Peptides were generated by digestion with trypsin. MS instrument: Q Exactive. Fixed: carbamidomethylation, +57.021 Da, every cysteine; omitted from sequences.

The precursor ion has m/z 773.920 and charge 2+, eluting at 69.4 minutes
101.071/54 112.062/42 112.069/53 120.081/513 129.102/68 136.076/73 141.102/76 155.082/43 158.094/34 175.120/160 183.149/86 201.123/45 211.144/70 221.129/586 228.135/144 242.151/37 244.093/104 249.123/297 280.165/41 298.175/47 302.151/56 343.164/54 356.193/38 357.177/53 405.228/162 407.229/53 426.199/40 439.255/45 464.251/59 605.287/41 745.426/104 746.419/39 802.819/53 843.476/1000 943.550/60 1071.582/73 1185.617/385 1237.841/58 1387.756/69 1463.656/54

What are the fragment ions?
843.476 -> y7 | 221.129 -> a2 | 120.081 -> F immonium | 1185.617 -> y10 | 249.123 -> b2 | 405.228 -> y3 | 175.120 -> y1 | 228.135 -> IN internal | 244.093 -> NE internal | 183.149 -> PL-CO internal | 1071.582 -> y9 | 211.144 -> PL internal | 357.177 -> INE internal | 439.255 -> EVPL internal | 605.287 -> b5 | 746.419 -> y6 | 158.094 -> y1-NH3

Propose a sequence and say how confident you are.
TFINEVPLLDMVR
Match probability: 0.99